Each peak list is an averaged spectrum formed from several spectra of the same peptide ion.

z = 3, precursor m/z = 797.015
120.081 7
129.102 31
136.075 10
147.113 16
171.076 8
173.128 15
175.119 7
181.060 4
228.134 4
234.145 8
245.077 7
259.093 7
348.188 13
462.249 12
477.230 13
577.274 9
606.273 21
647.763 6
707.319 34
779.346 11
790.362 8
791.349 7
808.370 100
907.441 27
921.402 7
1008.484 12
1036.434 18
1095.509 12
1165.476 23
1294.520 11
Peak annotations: 147.113: y1 +K, 234.145: y2 +S, 348.188: y3 +N, 477.230: y4 +E, 606.273: y5 +E, 707.319: y6 +T, 808.370: y7 +T, 907.441: y8 +V, 1008.484: y9 +T, 1095.509: y10 +S, 462.249: b3 +KFW, 577.274: b4 +D, 921.402: b7 +TQD, 1036.434: b8 +D, 1165.476: b9 +E, 1294.520: b10 +E, 647.763: b10(2+), 129.102: y1-H2O, 790.362: y7-H2O, 245.077: int DE, 259.093: int EE, 120.081: F immonium
Proposed sequence: KFWDTQDDEESTVTTEENSK [99%]
PTMs: none | Elemental formula: C100H149N25O43 | Matched intensity: 86% | Bonds covered: 15 of 19 | Source protein: Aerobic respiration control sensor protein ArcB (arcB, P0AEC3) | Location: 641-660 | Residues whose order the peaks leave open: K1-W3, T5-D7

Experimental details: Sample origin: Escherichia coli. The spectra were recorded with HCD fragmentation.